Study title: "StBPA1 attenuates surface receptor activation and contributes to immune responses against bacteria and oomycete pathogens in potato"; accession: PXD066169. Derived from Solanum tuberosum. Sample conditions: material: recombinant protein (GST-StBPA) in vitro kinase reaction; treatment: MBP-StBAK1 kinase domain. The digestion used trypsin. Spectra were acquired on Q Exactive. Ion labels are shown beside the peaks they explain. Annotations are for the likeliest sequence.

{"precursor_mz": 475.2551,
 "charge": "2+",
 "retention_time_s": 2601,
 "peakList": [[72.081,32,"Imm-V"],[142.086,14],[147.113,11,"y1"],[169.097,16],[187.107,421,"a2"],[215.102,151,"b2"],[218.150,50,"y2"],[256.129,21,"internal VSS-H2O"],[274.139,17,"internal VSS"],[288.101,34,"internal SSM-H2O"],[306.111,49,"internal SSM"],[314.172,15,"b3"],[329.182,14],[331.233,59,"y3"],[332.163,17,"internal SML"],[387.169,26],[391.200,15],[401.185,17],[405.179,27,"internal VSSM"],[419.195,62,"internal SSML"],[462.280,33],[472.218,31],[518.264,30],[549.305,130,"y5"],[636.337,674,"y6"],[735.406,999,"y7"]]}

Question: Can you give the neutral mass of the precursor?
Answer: In daltons, 948.496, from (m/z − 1.00728) × 2.

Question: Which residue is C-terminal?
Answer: Lysine (K)

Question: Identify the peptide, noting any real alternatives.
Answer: DVVSSMLAK
Probability: 99%

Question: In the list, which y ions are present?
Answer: y1, y2, y3, y5, y6 and y7.

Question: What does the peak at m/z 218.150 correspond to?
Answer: The signal at m/z 218.150 is annotated y2: the last 2 residues (AK), charge 1+.

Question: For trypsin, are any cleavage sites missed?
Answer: Zero missed sites.

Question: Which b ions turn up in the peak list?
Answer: b2 and b3.